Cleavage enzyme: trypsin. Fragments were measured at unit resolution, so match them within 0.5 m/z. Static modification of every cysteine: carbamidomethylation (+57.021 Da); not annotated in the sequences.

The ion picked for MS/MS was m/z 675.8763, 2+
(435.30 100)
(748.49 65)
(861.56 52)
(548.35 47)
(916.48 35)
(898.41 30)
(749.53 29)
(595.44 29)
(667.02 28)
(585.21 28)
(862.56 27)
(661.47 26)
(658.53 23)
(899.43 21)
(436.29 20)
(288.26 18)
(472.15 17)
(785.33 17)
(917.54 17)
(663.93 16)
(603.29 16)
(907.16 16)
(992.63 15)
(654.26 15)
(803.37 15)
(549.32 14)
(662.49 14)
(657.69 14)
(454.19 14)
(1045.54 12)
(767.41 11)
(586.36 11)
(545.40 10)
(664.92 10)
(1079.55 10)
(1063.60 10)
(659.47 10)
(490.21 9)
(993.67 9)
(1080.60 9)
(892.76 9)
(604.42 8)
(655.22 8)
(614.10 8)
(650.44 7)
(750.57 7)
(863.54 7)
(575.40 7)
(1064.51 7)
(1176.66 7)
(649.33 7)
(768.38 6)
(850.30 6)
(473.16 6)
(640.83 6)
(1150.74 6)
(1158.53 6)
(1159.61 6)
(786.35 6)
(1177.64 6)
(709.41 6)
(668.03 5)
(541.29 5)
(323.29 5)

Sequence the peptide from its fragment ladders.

The neutral mass is 1349.738 Da for the 2+ precursor at m/z 675.8763.

y series, C-terminal residue first, counted from water plus a proton (19.018):
y2 288.26: +269.24 = possibly L/I + R
y3 435.30: +147.04 = F
y4 548.35: +113.05 = L/I
y5 661.47: +113.12 = L/I
y6 748.49: +87.02 = S
y7 861.56: +113.07 = L/I
y8 992.63: +131.07 = M
y9 1079.55: +86.92 = S
y10 1150.74: +71.19 = A
The gap from the last y ion to the whole peptide (MH+) is 200.01, which corresponds to possibly A + E, or L/I + S, or T + V

b ions in order from the N-terminus, measured from a proton (1.007):
b? 490.21: +489.20 = a gap (residues unknown)
b? 603.29: +113.08 = L/I
b? 803.37: +200.08 = possibly A + E, or L/I + S, or T + V
b? 916.48: +113.11 = L/I
b? 1063.60: +147.12 = F
b? 1176.66: +113.06 = L/I
Final b -> MH+ less water: 156.07 = R

Reading, N- to C-terminus: [200.01]ASMLSLLFLR (unresolved stretches are given as masses). L is written for L/I.

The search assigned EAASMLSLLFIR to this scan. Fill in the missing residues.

- EA: calculated 200.080, observed 200.01
Its calculated mass is 1349.738 Da, and the precursor gives 1349.738.

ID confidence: 99%
Fragment ions: y2 = 288.26, y3 = 435.30, y3 isotope = 436.29, b5-H2O = 472.15, b5 = 490.21, y4 = 548.35, y4 isotope = 549.32, a6 = 575.40, b6-H2O = 585.21, b6-H2O isotope = 586.36, b6 = 603.29, y5 = 661.47, y5 isotope = 662.49, parent-H2O++ = 667.02, y6 = 748.49, y6 isotope = 749.53, b8-H2O = 785.33, b8-H2O isotope = 786.35, b8 = 803.37, y7 = 861.56, y7 isotope = 862.56, b9-H2O = 898.41, b9-H2O isotope = 899.43, b9 = 916.48, b9 isotope = 917.54, y8 = 992.63, y8 isotope = 993.67, b10-H2O = 1045.54, b10 = 1063.60, b10 isotope = 1064.51, y9 = 1079.55, y10 = 1150.74, b11-H2O = 1158.53, b11 = 1176.66, b11 isotope = 1177.64